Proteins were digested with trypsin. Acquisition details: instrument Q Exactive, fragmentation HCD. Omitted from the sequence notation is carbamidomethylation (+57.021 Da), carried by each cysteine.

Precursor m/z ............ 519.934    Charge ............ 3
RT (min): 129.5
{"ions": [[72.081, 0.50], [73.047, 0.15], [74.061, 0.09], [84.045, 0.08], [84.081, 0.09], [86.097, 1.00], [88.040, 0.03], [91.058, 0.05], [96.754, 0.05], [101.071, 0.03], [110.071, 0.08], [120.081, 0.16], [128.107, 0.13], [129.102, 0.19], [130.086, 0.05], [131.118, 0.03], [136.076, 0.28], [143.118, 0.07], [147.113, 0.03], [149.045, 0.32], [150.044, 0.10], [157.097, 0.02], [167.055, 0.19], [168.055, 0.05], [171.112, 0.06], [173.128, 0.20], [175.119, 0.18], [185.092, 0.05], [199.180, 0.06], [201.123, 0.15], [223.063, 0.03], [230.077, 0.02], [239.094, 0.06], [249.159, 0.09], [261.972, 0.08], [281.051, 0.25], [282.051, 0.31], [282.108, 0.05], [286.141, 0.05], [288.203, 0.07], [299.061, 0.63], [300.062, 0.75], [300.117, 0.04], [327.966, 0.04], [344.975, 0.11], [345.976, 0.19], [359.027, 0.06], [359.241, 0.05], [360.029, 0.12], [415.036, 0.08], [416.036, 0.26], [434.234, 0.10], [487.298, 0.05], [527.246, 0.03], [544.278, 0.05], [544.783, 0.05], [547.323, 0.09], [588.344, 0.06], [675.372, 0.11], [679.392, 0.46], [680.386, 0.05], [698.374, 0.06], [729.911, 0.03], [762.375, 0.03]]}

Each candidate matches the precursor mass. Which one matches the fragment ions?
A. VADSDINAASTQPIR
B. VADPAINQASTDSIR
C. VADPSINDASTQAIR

Candidate C. Number of matched b and y ions: 4 for A, 4 for B and 9 for C.

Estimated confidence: confident
Fragment ions: 175.119: y1, 288.203: y2, 359.241: y3, 487.298: y4, 588.344: y5, 675.372: y6, 544.783: y10^2, 171.112: b2, 286.141: b3, 143.118: a2, 282.108: internal DPS-18, 300.117: internal DPS, 527.246: internal PSIND, 72.081: Imm-V, 74.061: Imm-T, 84.045: Imm-Q-17, 86.097: Imm-L/I, 88.040: Imm-D, 101.071: Imm-Q